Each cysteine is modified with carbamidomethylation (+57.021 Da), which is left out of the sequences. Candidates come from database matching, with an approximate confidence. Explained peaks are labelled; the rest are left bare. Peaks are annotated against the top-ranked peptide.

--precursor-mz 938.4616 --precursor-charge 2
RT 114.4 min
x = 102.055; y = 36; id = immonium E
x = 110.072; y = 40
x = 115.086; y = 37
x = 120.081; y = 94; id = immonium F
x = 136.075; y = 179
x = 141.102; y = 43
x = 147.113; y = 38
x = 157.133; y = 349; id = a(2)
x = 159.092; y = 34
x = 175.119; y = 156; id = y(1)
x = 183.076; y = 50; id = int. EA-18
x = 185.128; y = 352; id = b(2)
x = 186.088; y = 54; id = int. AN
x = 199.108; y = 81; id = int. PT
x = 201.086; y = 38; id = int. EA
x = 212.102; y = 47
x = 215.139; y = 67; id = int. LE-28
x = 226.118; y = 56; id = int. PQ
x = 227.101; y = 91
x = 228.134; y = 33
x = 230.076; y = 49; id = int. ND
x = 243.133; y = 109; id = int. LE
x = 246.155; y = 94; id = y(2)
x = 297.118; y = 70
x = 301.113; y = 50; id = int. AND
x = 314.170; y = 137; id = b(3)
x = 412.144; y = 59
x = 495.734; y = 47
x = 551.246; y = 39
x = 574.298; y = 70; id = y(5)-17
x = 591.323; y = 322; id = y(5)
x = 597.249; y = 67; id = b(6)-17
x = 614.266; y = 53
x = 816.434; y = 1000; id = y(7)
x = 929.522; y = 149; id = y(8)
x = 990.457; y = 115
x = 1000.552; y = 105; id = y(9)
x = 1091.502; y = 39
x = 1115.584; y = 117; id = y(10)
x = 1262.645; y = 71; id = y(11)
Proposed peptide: ALEANDFDALPQPTFAR, probability 99%
Chemical formula: C84H126N22O27; Error: -4.1 ppm; Matched intensity: 79%; Bonds covered: 10 of 16; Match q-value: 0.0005; Observed mass: 1874.909 Da; Order not shown by the fragments: A1-L2, A4-D6, P11-Q12, P13-F15

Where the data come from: Enzymatic digestion was performed using trypsin. The spectra come from Q Exactive, and fragmentation was by HCD.